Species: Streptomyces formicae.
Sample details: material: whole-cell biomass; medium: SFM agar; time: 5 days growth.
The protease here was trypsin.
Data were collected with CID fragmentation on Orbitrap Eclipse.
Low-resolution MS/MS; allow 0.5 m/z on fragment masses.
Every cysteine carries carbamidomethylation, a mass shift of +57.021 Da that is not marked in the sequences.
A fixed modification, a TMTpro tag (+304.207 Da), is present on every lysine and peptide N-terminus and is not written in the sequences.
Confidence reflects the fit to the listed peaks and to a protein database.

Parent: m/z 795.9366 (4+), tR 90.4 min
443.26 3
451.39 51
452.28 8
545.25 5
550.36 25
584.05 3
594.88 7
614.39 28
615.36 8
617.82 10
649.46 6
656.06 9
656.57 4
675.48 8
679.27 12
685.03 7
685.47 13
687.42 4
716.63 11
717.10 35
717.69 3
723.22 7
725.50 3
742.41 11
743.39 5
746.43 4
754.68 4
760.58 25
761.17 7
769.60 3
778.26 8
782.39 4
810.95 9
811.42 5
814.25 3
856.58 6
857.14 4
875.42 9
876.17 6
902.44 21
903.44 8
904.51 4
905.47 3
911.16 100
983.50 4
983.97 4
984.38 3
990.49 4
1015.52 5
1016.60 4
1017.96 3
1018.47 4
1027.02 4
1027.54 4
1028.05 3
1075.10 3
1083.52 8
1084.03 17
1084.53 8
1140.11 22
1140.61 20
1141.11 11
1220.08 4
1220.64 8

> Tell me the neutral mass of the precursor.
3179.717 Da, where the mass equals 4 times (m/z − 1.00728).

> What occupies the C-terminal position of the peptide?
K (lysine).

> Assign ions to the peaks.
y1	451.39
y1 isotope	452.28
y2	614.39
y2 isotope	615.36
b4-H2O	685.47
y9++	716.63
y3	742.41
y3 isotope	743.39
b10++	810.95
b6	875.42
y4	902.44
y4 isotope	903.44
b13++	983.50
b7	990.49
y5	1015.52
y5 isotope	1016.60
b14++	1027.02
b15++	1084.03
b16++	1140.11
b17++	1220.64

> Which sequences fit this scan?
VLEGDGDVVKETDSLLCQYK - confident, 99%